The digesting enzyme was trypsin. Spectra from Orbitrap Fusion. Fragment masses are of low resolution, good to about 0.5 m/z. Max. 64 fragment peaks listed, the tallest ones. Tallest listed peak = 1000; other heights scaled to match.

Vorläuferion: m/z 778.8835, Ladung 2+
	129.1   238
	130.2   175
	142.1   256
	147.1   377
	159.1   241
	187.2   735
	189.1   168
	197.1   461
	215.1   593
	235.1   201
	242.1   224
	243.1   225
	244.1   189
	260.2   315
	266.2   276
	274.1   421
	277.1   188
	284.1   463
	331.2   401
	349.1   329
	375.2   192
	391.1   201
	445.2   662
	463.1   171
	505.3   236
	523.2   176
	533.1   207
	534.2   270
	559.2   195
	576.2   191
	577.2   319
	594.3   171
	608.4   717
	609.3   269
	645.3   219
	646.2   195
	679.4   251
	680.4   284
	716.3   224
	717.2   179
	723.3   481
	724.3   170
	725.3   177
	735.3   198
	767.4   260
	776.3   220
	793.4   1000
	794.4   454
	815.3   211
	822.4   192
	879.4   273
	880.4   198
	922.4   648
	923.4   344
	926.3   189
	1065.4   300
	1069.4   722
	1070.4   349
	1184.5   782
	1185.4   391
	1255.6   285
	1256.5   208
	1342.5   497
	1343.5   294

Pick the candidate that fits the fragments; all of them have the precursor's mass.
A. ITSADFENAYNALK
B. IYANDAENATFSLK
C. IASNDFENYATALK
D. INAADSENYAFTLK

Answer A: ITSADFENAYNALK.

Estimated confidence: 0.99
Fragment ions: 147.1: y1, 260.2: y2, 331.2: y3, 445.2: y4, 608.4: y5, 679.4: y6, 793.4: y7, 922.4: y8, 1069.4: y9, 1184.5: y10, 1255.6: y11, 1342.5: y12, 215.1: b2, 129.1: y1-18, 242.1: y2-18, 243.1: y2-17, 197.1: b2-18, 284.1: b3-18, 187.2: a2, 274.1: a3, 609.3: y5+i, 794.4: y7+i, 923.4: y8+i, 1070.4: y9+i, 1185.4: y10+i, 1256.5: y11+i, 1343.5: y12+i